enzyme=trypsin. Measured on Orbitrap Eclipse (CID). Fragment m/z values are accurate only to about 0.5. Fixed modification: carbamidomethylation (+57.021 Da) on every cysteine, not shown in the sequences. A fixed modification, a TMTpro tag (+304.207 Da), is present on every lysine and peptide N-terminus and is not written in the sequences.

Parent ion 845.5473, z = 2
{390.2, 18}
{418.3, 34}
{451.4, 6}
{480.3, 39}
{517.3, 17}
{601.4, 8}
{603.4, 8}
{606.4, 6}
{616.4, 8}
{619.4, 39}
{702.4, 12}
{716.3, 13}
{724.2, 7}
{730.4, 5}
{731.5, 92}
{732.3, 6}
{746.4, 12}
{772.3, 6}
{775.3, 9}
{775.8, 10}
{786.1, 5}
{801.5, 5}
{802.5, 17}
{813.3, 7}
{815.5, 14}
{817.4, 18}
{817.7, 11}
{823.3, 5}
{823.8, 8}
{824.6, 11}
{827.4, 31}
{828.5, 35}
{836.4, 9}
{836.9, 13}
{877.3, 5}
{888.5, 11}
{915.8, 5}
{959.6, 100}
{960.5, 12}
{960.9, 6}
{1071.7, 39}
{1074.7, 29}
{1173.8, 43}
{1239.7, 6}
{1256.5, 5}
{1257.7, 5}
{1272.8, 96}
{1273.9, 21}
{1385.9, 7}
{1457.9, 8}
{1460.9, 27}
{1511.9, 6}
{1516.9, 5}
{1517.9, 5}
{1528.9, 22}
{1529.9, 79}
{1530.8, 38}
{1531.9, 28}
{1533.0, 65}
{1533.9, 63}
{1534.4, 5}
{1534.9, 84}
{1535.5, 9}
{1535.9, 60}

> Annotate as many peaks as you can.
{"y1 +K": 451.4, "y3 +PA": 619.4, "y4 +R": 775.3, "y5 +L": 888.5, "y6 +A": 959.6, "y6++": 480.3, "y7 +D": 1074.7, "y8 +V": 1173.8, "y9 +V": 1272.8, "b1 +I": 418.3, "b2 +V": 517.3, "b3 +V": 616.4, "b4 +D": 731.5, "b5 +A": 802.5, "b7 +LR": 1071.7, "b9 +PA": 1239.7, "y3-H2O": 601.4, "a1": 390.2, "p-H2O++": 836.4, "b4 iso1": 732.3, "y6 iso1": 960.5, "y9 iso1": 1273.9}

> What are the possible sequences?
  IVVDALRPAK [high]

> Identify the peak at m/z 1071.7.
The ion at m/z 1071.7 is b7, corresponding to the first 7 residues (IVVDALR), charge 1+.

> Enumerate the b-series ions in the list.
b1, b2, b3, b4, b5, b7 and b9.